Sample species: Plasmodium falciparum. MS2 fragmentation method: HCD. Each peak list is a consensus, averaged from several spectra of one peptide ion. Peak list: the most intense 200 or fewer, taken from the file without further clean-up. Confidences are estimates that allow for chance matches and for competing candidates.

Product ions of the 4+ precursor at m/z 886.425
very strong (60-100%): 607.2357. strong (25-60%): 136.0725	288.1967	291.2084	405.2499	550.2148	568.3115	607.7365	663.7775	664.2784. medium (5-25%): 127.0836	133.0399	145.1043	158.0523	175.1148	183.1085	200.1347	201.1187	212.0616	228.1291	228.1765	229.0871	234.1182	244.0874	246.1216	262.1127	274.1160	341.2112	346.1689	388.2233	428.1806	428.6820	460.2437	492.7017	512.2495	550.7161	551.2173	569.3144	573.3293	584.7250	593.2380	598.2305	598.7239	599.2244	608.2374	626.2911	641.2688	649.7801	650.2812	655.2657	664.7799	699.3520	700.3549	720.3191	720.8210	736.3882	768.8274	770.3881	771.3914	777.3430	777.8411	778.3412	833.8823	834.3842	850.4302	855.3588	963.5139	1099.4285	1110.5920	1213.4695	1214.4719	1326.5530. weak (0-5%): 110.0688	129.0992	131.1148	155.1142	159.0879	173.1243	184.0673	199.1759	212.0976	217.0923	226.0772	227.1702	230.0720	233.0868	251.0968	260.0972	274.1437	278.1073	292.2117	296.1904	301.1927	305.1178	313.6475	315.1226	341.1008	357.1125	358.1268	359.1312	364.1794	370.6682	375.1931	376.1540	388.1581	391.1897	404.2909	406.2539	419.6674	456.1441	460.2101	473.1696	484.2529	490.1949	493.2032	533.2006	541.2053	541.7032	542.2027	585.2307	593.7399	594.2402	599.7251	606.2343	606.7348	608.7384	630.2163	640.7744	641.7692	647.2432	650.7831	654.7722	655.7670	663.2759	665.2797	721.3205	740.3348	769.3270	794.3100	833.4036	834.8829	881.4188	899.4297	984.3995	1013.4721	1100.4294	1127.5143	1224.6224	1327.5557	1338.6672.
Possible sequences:
1) (+144.10)-ETHNNDEDNIINIYSLLC(+57.02)LNNEAMYNK(+144.10)	very strong, 99%
Calculated mass: 3541.6697 Da
Matched intensity: 74%
Backbone bonds with an ion: 21 of 26
Stretches of unproven order: Y14-L19
Annotation:
  607.2357 b9 2+
  607.7365 b9 2+ M+1
  663.7775 b10 2+
  291.2084 y1
  550.2148 b8 2+
  405.2499 y2
  664.2784 b10 2+ M+1
  568.3115 y3
  136.0725 imm. Y
  228.1291 internal NI
  608.2374 b9 2+ M+2
  777.3430 b12 2+
  200.1347 internal NI-CO
  699.3520 y4
  428.1806 b6 2+
  770.3881 y5
  598.7239 b9-NH3 2+
  777.8411 b12 2+ M+1
  550.7161 b8 2+ M+1
  664.7799 b10 2+ M+2
  145.1043 tag ion
  246.1216 internal LC(+57.02)-CO
  1213.4695 b9
  720.3191 b11 2+
  346.1689 internal IYS-H2O
  229.0871 internal NN
  492.7017 b7 2+
  274.1160 internal LC(+57.02)
  133.0399 imm. C(cam)
  388.2233 y2-NH3
  833.8823 b13 2+
  599.2244 b9-NH3 2+ M+1
  569.3144 y3 M+1
  778.3412 b12 2+ M+2
  512.2495 b3
  598.2305 b9-H2O 2+
  655.2657 b10-NH3 2+
  855.3588 b6
  720.8210 b11 2+ M+1
  834.3842 b13 2+ M+1
  183.1085 internal SL-H2O
  768.8274 b12-NH3 2+
  700.3549 y4 M+1
  341.2112 internal NII
  626.2911 b4
  428.6820 b6 2+ M+1
  771.3914 y5 M+1
  244.0874 internal NE
  551.2173 b8 2+ M+2
  1214.4719 b9 M+1
  1326.5530 b10
  201.1187 internal SL
  1099.4285 b8
  541.7032 b8-NH3 2+
  406.2539 y2 M+1
  419.6674 b6-NH3 2+
  391.1897 internal NIY
  110.0688 imm. H
  654.7722 b10-H2O 2+
  493.2032 b7 2+ M+1
  899.4297 y6
  370.6682 b5 2+
  173.1243 internal SL-CO
  251.0968 internal YS
  740.3348 b5
  769.3270 b12-NH3 2+ M+1
  1013.4721 y7
  388.1581 internal C(+57.02)LN
  1127.5143 y8
  608.7384 b9 2+ M+3
  230.0720 internal ND
  313.6475 b4 2+
  292.2117 y1 M+1
  375.1931 b2
  364.1794 internal IYS
  233.0868 internal YS-H2O
  315.1226 internal NEA
  484.2529 a3
  358.1268 internal NNE
  655.7670 b10-NH3 2+ M+1
  199.1759 internal II-CO
  1327.5557 b10 M+1
  665.2797 b10 2+ M+3
  541.2053 b8-H2O 2+
  721.3205 b11 2+ M+2
  1100.4294 b8 M+1
  226.0772 internal NE-H2O
  274.1437 b1
  599.7251 b9-NH3 2+ M+2
  834.8829 b13 2+ M+2
  542.2027 b8-NH3 2+ M+1
  227.1702 internal II
  881.4188 y6-H2O
  984.3995 b7
  278.1073 internal YN